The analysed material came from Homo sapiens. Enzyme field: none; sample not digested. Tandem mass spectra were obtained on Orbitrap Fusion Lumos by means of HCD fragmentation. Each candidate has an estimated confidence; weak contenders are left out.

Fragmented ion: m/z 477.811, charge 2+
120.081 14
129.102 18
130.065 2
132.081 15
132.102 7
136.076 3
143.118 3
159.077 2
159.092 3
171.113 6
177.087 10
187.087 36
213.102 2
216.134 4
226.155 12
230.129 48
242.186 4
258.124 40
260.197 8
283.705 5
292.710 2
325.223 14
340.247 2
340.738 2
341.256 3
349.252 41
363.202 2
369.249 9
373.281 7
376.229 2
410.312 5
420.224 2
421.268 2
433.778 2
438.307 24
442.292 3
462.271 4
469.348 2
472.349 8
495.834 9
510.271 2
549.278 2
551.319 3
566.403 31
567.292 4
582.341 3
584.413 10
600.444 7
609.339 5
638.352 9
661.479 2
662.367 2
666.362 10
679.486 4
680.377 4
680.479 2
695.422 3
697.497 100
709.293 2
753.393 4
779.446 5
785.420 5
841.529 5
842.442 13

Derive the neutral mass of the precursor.
Taking the proton mass 1.00728 off the m/z and then multiplying by 2 gives 953.607 Da.

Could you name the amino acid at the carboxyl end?
L/I, that is, leucine or isoleucine.

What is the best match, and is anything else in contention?
- AWPKVLKI - high

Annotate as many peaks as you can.
132.10 [y1]; 159.09 [imm. W]; 226.16 [int(PK)]; 230.13 [a2]; 242.19 [y2-H2O]; 258.12 [b2]; 260.20 [y2]; 325.22 [int(PKV)]; 340.74 [y6-NH3^2+]; 341.26 [int(KVL)]; 349.25 [y6^2+]; 373.28 [y3]; 433.78 [y7-NH3^2+]; 438.31 [int(PKVL)]; 442.29 [y7^2+]; 469.35 [int(KVLK)]; 472.35 [y4]; 566.40 [int(PKVLK)]; 582.34 [b5]; 600.44 [y5]; 695.42 [b6]; 697.50 [y6]